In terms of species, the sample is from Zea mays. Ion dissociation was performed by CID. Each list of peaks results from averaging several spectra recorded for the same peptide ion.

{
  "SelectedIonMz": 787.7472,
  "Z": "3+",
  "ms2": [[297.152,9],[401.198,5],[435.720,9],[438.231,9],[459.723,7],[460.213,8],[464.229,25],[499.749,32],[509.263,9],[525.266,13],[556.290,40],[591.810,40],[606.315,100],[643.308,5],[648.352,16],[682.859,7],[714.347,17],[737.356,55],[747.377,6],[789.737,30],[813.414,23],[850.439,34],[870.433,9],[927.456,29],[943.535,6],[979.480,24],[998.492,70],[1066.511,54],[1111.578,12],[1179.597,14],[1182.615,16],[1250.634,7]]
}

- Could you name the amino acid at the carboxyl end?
  Lysine, written K.

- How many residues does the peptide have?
  A total of 24 residues.

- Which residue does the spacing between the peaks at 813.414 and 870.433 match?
  The two peaks differ by 57.019; this matches glycine (G), residue mass 57.021.

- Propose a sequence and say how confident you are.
  1. FPAQAAGAVGGALAISELMPAQYK, probability 98%

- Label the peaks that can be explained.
  PAQ internal (297.152); AISE internal (401.198); y3 (438.231); PAQY internal (460.213); y4 (509.263); y5 (606.315); b7 (643.308); b8 (714.347); y6 (737.356); b9 (813.414); y7 (850.439); b10 (870.433); b11 (927.456); y8 (979.480); b12 (998.492); y9 (1066.511); b13 (1111.578); y10 (1179.597); b14 (1182.615); y11 (1250.634)